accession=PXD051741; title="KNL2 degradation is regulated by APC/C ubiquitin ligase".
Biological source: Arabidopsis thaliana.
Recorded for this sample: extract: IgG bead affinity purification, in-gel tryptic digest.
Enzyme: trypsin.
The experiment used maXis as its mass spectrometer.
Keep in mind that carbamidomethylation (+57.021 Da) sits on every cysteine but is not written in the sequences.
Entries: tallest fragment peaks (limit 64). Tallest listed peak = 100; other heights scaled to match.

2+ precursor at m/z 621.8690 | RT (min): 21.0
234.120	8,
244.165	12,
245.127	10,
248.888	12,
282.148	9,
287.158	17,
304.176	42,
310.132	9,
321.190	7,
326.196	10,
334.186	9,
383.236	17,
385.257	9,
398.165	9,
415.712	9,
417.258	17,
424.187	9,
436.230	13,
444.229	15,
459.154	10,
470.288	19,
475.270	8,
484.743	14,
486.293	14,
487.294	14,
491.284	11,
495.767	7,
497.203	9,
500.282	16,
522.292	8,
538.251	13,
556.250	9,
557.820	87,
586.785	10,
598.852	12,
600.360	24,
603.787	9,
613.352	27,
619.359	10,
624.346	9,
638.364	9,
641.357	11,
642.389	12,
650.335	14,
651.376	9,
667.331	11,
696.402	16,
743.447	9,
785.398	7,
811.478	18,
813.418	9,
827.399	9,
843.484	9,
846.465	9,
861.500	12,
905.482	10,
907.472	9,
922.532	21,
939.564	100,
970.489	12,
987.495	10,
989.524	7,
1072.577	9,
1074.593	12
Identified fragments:
m/z 244.165: y2
m/z 304.176: b2
m/z 383.236: y3-NH3
m/z 470.288: y8++
m/z 491.284: b8-H2O++
m/z 500.282: b8++
m/z 613.352: precursor-NH3++
m/z 642.389: y5
m/z 696.402: internal PVTLER
m/z 743.447: y6
m/z 843.484: b7
m/z 922.532: y8-NH3
m/z 939.564: y8
Proposed peptides: {"FRPVTLERPK": 0.99}
Molecular formula: C57H95N17O14 | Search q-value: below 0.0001 | Precursor neutral mass: 1241.723 Da